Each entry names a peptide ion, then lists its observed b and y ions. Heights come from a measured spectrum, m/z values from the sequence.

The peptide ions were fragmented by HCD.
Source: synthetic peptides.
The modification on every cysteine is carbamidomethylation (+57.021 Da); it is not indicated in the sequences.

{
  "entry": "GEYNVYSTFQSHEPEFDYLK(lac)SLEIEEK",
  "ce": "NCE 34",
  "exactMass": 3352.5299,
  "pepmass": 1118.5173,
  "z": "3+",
  "mz": [147.113, 187.071, 276.155, 350.135, 405.198, 518.282, 647.325, 847.441, 1047.557, 1314.621, 1811.895],
  "intensity": [1.000, 0.581, 0.470, 0.324, 0.413, 0.459, 0.508, 0.949, 0.793, 0.358, 0.595],
  "annotation": ["y1", "b2", "y2", "b3", "y3", "y4", "y5", "y7", "y8", "y21 2+", "y14"]
}

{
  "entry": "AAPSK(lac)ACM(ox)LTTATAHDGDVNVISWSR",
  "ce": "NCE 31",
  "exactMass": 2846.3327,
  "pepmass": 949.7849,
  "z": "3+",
  "mz": [143.081, 175.119, 240.134, 262.151, 379.679, 431.233, 448.230, 527.282, 535.262, 598.320, 648.346, 692.834, 728.352, 778.876, 814.395, 861.458, 864.919, 915.442, 960.526, 993.948, 1045.502, 1119.517, 1132.575, 1247.601, 1293.602, 1337.118, 1384.660, 1455.698, 1463.687, 1556.745, 1728.830, 1829.878, 1942.962],
  "intensity": [0.758, 0.780, 0.191, 0.355, 0.049, 0.035, 0.252, 0.350, 0.949, 0.100, 1.000, 0.703, 0.242, 0.175, 0.365, 0.260, 0.106, 0.758, 0.463, 0.062, 0.174, 0.070, 0.474, 0.487, 0.024, 0.052, 0.249, 0.125, 0.057, 0.262, 0.089, 0.044, 0.058],
  "annotation": ["b2", "y1", "b3", "y2", "b7 2+", "y7 2+", "y3", "b5", "y4", "b6", "y5", "y12 2+", "y13 2+", "y14 2+", "y15 2+", "y7", "y16 2+", "y17 2+", "y8", "b19 2+", "y19 2+", "b10", "y10", "y11", "b24 2+", "b25 2+", "y12", "y13", "b14", "y14", "y16", "y17", "y18"]
}

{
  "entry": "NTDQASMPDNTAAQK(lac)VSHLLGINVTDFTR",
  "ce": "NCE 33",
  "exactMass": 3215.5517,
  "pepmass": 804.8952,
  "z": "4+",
  "mz": [175.119, 216.098, 423.235, 459.183, 538.262, 639.310, 738.378, 852.421, 886.489, 965.505, 986.037, 1022.527],
  "intensity": [0.715, 0.460, 0.406, 0.198, 0.488, 1.000, 0.228, 0.496, 0.223, 0.220, 0.319, 0.760],
  "annotation": ["y1", "b2", "y3", "b4", "y4", "y5", "y6", "y7", "y15 2+", "y8", "y17 2+", "y9"]
}

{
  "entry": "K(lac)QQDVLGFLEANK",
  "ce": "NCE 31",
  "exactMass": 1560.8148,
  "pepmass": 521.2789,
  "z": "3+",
  "mz": [147.113, 229.124, 261.156, 286.637, 287.663, 329.182, 332.193, 336.172, 361.198, 389.708, 392.714, 421.224, 457.241, 461.235, 494.759, 551.301, 553.298, 572.267, 574.320, 651.340, 671.336, 681.357, 721.388, 778.409, 784.420, 841.441, 891.493, 988.510],
  "intensity": [0.162, 0.038, 0.320, 0.018, 0.055, 0.349, 0.374, 0.013, 0.084, 0.027, 0.016, 0.056, 0.137, 0.469, 0.012, 0.014, 0.002, 0.876, 0.619, 0.018, 0.672, 0.004, 0.224, 1.000, 0.078, 0.189, 0.104, 0.066],
  "annotation": ["y1", "b3 2+", "y2", "b4 2+", "y5 2+", "b2", "y3", "b5 2+", "y6 2+", "y7 2+", "b6 2+", "b7 2+", "b3", "y4", "b8 2+", "b9 2+", "y10 2+", "b4", "y5", "b11 2+", "b5", "y12 2+", "y6", "y7", "b6", "b7", "y8", "b8"]
}

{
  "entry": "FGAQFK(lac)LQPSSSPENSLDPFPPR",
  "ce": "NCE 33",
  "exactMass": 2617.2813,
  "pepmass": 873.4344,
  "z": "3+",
  "mz": [175.119, 205.097, 272.172, 276.134, 307.176, 369.224, 376.192, 404.193, 516.293, 551.261, 613.346, 634.817, 728.373, 751.377, 813.892, 841.457, 864.461, 928.489, 992.520, 1042.532, 1171.574, 1268.627, 1355.659, 1442.691, 1529.723, 1626.776],
  "intensity": [0.110, 0.044, 0.087, 0.066, 0.026, 0.335, 0.034, 0.111, 0.037, 0.059, 1.000, 0.062, 0.164, 0.146, 0.065, 0.081, 0.095, 0.110, 0.141, 0.158, 0.058, 0.349, 0.074, 0.071, 0.025, 0.080],
  "annotation": ["y1", "b2", "y2", "b3", "y5 2+", "y3", "b6 2+", "b4", "y4", "b5", "y5", "y11 2+", "y6", "b6", "y15 2+", "y7", "b7", "y8", "b8", "y9", "y10", "y11", "y12", "y13", "y14", "y15"]
}